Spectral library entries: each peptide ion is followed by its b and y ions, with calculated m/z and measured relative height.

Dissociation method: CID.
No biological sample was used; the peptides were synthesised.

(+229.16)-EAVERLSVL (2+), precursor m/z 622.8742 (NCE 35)
231.170 (11) y2
318.202 (1) y3
358.719 (3) y6 2+
359.213 (48) b1
407.735 (3) b5 2+
408.253 (70) y7 2+
430.250 (67) b2
431.286 (22) y4
443.771 (5) y8 2+
464.277 (14) b6 2+
507.793 (100) b7 2+
529.318 (76) b3
557.327 (87) b8 2+
587.388 (77) y5
658.361 (84) b4
716.430 (18) y6
814.462 (4) b5
815.499 (33) y7
886.536 (91) y8
927.546 (3) b6
1014.578 (17) b7
1113.646 (3) b8

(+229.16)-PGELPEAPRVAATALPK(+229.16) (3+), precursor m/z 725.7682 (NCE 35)
237.168 (2) y2 2+
376.276 (9) y1
384.244 (4) b2
473.328 (63) y2
513.287 (38) b3
578.374 (2) y9 2+
586.413 (8) y3
588.832 (16) b9 2+
626.371 (35) b4
638.367 (2) b10 2+
657.450 (6) y4
662.419 (100) y11 2+
673.885 (4) b11 2+
709.404 (3) b12 2+
758.497 (6) y5
759.927 (9) b13 2+
775.467 (42) y13 2+
795.446 (25) b14 2+
829.534 (6) y6
832.009 (50) y14 2+
851.988 (26) b15 2+
852.466 (82) b6
896.530 (6) y15 2+
900.572 (8) y7
923.504 (22) b7
925.041 (14) y16 2+
999.640 (7) y8
1252.794 (1) y10
1323.831 (1) y11
1549.926 (2) y13
1702.969 (4) b15

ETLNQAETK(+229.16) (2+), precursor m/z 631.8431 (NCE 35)
231.098 (1) b2
339.205 (4) y4 2+
344.182 (2) b3
376.276 (56) y1
403.234 (3) y5 2+
458.225 (7) b4
460.256 (19) y6 2+
477.323 (97) y2
516.798 (27) y7 2+
567.322 (4) y8 2+
586.283 (18) b5
606.366 (100) y3
657.320 (11) b6
677.403 (90) y4
786.363 (10) b7
805.462 (23) y5
887.411 (5) b8
919.505 (17) y6
1032.589 (1) y7

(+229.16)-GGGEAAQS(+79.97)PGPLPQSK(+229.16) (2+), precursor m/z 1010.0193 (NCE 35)
344.213 (2) b2
376.276 (25) y1
401.235 (4) b3
463.308 (9) y2
530.277 (16) b4
591.366 (3) y3
601.314 (12) b5
610.318 (1) y9 2+
672.351 (14) b6
674.347 (6) y10 2+
688.419 (48) y4
709.866 (2) y11 2+
745.384 (6) y12 2+
800.410 (16) b7
801.503 (11) y5
809.906 (5) y13 2+
838.416 (11) y14 2+
866.927 (5) y15 2+
898.556 (24) y6
955.577 (73) y7
967.408 (34) b8
1052.630 (100) y8
1064.461 (7) b9
1121.483 (10) b10
1218.535 (2) b11
1219.629 (4) y9
1331.619 (16) b12
1347.687 (3) y10
1418.724 (6) y11
1428.672 (3) b13
1489.761 (3) y12
1556.731 (3) b14
1643.763 (5) b15
1675.825 (2) y14

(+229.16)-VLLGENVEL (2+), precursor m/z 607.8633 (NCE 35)
261.145 (21) y2
329.239 (25) b1
442.323 (42) b2
474.256 (8) y4
555.407 (17) b3
660.320 (8) y6
741.471 (12) b5
773.404 (12) y7
855.514 (21) b6
886.488 (21) y8
954.582 (100) b7
1083.625 (8) b8

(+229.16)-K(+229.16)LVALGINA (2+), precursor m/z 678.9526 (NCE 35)
204.098 (1) y2
317.182 (1) y3
435.812 (22) b4 2+
487.287 (3) y5
492.355 (31) b5 2+
520.865 (93) b6 2+
558.325 (3) y6
577.407 (97) b7 2+
587.428 (5) b1
634.429 (100) b8 2+
657.393 (8) y7
700.512 (3) b2
770.477 (1) y8
799.581 (10) b3
870.618 (10) b4
983.702 (8) b5
1040.723 (7) b6
1153.807 (8) b7

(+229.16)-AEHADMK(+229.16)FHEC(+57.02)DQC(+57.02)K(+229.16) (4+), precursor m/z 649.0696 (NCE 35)
284.158 (8) b3 2+
376.276 (42) y1
377.190 (33) b5 2+
414.562 (25) b7 3+
430.250 (25) b2
463.585 (17) b8 3+
509.271 (42) b9 3+
536.306 (58) y2
552.285 (100) b10 3+
567.309 (25) b3
570.622 (8) y9 3+
603.266 (25) y7 2+
605.629 (58) b11 3+
614.302 (100) y10 3+
621.339 (100) b7 2+
638.346 (33) b4
664.365 (58) y3
676.800 (17) y8 2+
686.657 (50) b13 3+
694.873 (92) b8 2+
722.009 (17) y13 3+
740.001 (17) b14 3+
753.373 (67) b5
763.403 (67) b9 2+
779.392 (25) y4
827.924 (25) b10 2+
884.413 (8) b6
939.423 (33) y5
965.453 (8) b12 2+
1068.465 (17) y6

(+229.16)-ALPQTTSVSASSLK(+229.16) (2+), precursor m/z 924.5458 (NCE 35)
301.207 (23) b1
376.276 (14) y1
414.291 (46) b2
489.360 (5) y2
576.392 (10) y3
639.403 (7) b4
663.424 (16) y4
717.904 (6) y12 2+
734.461 (12) y5
740.450 (7) b5
774.446 (5) y13 2+
821.493 (37) y6
841.498 (8) b6
928.530 (4) b7
1007.593 (17) y8
1027.599 (10) b8
1108.641 (14) y9
1114.631 (6) b9
1185.668 (3) b10
1209.689 (15) y10
1272.700 (4) b11
1337.747 (4) y11
1359.732 (3) b12
1434.800 (100) y12
1472.816 (4) b13
1547.884 (8) y13

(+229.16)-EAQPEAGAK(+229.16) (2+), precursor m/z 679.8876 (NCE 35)
359.213 (20) b1
376.276 (13) y1
401.237 (2) y6 2+
430.250 (27) b2
447.313 (9) y2
504.334 (15) y3
558.308 (81) b3
575.371 (24) y4
655.361 (3) b4
704.414 (5) y5
784.404 (21) b5
801.467 (100) y6
855.441 (11) b6
912.462 (12) b7
929.525 (9) y7
983.500 (10) b8
1000.562 (20) y8

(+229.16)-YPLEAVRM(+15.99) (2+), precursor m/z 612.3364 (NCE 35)
322.154 (1) y2
393.234 (85) b1
416.223 (1) y7 2+
421.223 (2) y3
490.286 (2) b2
492.260 (29) y4
529.813 (91) b7 2+
621.302 (2) y5
732.413 (61) b4
734.387 (3) y6
803.450 (27) b5
831.439 (100) y7
902.518 (27) b6
1058.620 (2) b7

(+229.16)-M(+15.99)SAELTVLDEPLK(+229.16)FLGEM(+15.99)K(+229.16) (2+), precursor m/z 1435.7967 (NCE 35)
664.317 (9) b4
709.375 (9) y4
777.401 (9) b5
822.459 (5) y5
833.486 (9) y10 2+
878.449 (9) b6
969.528 (9) y6
977.518 (14) b7
1090.602 (14) b8
1168.663 (5) y16 2+
1174.645 (5) b17 2+
1205.629 (100) b9
1247.698 (9) y18 2+
1326.786 (18) y7
1334.671 (36) b10
1536.922 (55) y9
1544.808 (5) b12
1665.965 (95) y10
1780.992 (23) y11
1894.076 (32) y12
1902.066 (9) b13
1993.144 (9) y13

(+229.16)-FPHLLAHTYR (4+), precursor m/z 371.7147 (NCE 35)
175.119 (9) y1
220.119 (8) y3 2+
288.648 (8) y4 2+
291.836 (70) y7 3+
306.179 (100) b3 2+
324.167 (10) y5 2+
337.523 (2) y8 3+
338.182 (14) y2
349.210 (47) b7 3+
362.721 (37) b4 2+
377.239 (29) b1
380.709 (12) y6 2+
382.892 (4) b8 3+
419.263 (19) b5 2+
437.251 (40) y7 2+
439.230 (34) y3
454.781 (37) b6 2+
474.291 (36) b2
505.780 (4) y8 2+
523.311 (8) b7 2+
554.307 (1) y9 2+
576.289 (3) y4
611.350 (13) b3
647.326 (5) y5
760.410 (1) y6
908.556 (1) b6